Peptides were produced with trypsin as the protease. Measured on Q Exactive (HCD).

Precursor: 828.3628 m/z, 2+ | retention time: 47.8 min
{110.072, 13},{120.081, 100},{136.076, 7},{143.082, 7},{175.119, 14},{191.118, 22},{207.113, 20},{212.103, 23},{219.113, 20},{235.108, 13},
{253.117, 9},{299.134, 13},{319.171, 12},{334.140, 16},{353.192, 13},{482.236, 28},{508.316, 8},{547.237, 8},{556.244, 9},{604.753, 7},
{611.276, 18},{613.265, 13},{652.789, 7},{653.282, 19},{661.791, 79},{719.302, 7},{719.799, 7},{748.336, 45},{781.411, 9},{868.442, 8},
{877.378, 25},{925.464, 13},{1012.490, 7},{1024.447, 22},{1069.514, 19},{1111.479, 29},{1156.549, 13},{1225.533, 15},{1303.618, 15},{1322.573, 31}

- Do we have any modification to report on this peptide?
  No.

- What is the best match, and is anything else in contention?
  1. FADPNSFEHEYGSR (prob. 0.90)

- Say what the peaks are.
  * 175.119 = y1
* 319.171 = y3
* 482.236 = y4
* 611.276 = y5
* 748.336 = y6
* 877.378 = y7
* 1024.447 = y8
* 1111.479 = y9
* 556.244 = y9++
* 1225.533 = y10
* 613.265 = y10++
* 1322.573 = y11
* 661.791 = y11++
* 719.302 = y12++
* 219.113 = b2
* 334.140 = b3
* 547.237 = y9-H2O++
* 604.753 = y10-NH3++
* 652.789 = y11-H2O++
* 653.282 = y11-NH3++
* 191.118 = a2
* 207.113 = int. SF-CO
* 212.103 = int. PN
* 235.108 = int. SF
* 299.134 = int. PNS
* 110.072 = immonium H
* 120.081 = immonium F
* 136.076 = immonium Y
* 719.799 = y12++ M+1

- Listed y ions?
  y1, y3, y4, y5, y6, y7, y8, y9, y10, y11 and y12.